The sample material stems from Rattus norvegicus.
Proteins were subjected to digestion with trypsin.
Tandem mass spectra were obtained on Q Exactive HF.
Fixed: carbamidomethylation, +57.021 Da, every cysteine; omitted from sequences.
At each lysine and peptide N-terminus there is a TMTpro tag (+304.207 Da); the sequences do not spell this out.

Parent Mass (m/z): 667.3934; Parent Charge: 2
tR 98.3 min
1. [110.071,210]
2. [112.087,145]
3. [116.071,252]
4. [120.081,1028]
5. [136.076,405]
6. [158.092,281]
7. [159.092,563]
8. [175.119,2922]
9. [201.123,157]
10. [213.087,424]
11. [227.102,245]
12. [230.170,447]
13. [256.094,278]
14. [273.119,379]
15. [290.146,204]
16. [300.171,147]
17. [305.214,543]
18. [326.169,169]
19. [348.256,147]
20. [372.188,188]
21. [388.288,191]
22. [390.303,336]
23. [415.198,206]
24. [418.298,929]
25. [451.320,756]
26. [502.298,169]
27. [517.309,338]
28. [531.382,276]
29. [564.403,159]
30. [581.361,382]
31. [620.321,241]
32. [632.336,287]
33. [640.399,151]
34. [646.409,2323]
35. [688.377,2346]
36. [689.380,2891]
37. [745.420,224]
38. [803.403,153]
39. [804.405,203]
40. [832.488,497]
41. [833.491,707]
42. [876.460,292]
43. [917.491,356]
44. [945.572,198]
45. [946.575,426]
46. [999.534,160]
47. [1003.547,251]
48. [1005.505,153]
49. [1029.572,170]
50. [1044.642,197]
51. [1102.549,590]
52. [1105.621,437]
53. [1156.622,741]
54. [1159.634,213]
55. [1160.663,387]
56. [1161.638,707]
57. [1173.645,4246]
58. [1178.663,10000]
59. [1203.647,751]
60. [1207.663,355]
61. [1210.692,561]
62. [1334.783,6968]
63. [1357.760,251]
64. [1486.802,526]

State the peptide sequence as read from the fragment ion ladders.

Neutral mass 1332.772 Da (precursor m/z 667.3934, 2+).

Starting from water plus a proton (19.018), the y series reads from the C-terminus:
y1 175.119: +156.101 = R
y2 290.146: +115.027 = D
y4 502.298: +212.152 = a gap that fits L/I + V (order open)
y5 688.377: +186.079 = W
y6 803.403: +115.026 = D
Last y ion to whole peptide (MH+): 530.38 = maybe L/I + L/I, after taking off the terminal +304.21

b series, read from the N-terminus, starting from a proton (1.007):
b1 418.298: +417.291 = L/I with the terminal +304.21
b2 531.382: +113.084 = L/I
b3 646.409: +115.027 = D
b4 832.488: +186.079 = W
b5 945.572: +113.084 = L/I
b6 1044.642: +99.070 = V
From the last b ion up to MH+ less water: 271.13 = a gap that fits D + R (order open)

The assignment is LLDWLVDR, and calculation gives its mass as 1332.773 Da. Note that the steps do not separate L from I.

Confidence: 99%
Identified fragments: 175.119 (y1) | 290.146 (y2) | 502.298 (y4) | 688.377 (y5) | 803.403 (y6) | 418.298 (b1) | 531.382 (b2) | 646.409 (b3) | 832.488 (b4) | 945.572 (b5) | 1044.642 (b6) | 158.092 (y1-NH3) | 273.119 (y2-NH3) | 372.188 (y3-NH3) | 390.303 (a1) | 415.198 (int LDW) | 112.087 (immonium R-NH3) | 159.092 (immonium W) | 305.214 (cleaved tag)